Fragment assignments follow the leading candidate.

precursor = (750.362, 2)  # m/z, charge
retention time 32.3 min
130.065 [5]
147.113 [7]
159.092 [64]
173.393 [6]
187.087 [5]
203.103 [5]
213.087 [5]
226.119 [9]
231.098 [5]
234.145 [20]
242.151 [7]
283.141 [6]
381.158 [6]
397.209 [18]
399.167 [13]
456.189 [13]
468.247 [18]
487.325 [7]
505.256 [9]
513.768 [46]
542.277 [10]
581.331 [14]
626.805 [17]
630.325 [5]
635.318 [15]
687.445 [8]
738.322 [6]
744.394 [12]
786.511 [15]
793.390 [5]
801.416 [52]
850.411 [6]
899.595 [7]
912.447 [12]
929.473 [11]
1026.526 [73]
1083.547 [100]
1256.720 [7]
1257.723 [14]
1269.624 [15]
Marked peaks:
- y_1, 147.113
- imm(W), 159.092
- a_2, 203.103
- b_2-H2O, 213.087
- PQ internal, 226.119
- b_2, 231.098
- y_2, 234.145
- GPQ internal, 283.141
- y_3, 397.209
- b_3-H2O, 399.167
- b_4-H2O, 456.189
- y_4, 468.247
- y_9-NH3++, 505.256
- y_9++, 513.768
- y_10++, 542.277
- y_5, 581.331
- y_11-NH3++, 626.805
- PQGYLA internal, 630.325
- y_11++, 635.318
- b_7-H2O, 738.322
- y_6, 744.394
- y_7, 801.416
- y_8-NH3, 912.447
- y_8, 929.473
- y_9, 1026.526
- y_10, 1083.547
- y_11, 1269.624
Proposed sequence: ETWGPQGYLAYSK - 99%
Mods: none
Theoretical neutral mass: 1498.7092 Da
Bonds covered: 11 of 12
From protein: Cytochrome bc1 complex Rieske iron-sulfur subunit (aioB, A0A0D8FXA0)
Position in protein: 209-221
Measured neutral mass: 1498.709 Da
Residues the ladder does not order: E1-T2
Probable co-eluting peptide: LQNDQIVTVGVLAK, 2+, precursor 749.43. Ions: b_2 242.151, y_5 487.325, y_7 687.445, y_8 786.511, y_9 899.595, y_12 1256.720

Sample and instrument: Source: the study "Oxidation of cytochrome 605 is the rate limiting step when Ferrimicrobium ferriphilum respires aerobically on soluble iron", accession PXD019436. The analysed material came from Ferrimicrobium acidiphilum DSM 19497. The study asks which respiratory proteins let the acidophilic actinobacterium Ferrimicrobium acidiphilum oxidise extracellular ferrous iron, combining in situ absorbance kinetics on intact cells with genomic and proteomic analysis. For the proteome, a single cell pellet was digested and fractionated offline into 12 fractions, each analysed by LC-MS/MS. Sample conditions: run type: fraction series; strain: DSM 19497; material: cells; fraction: basic reverse phase fraction 10. Protein cleavage by trypsin. Fragmentation by HCD; spectra measured on Orbitrap Fusion.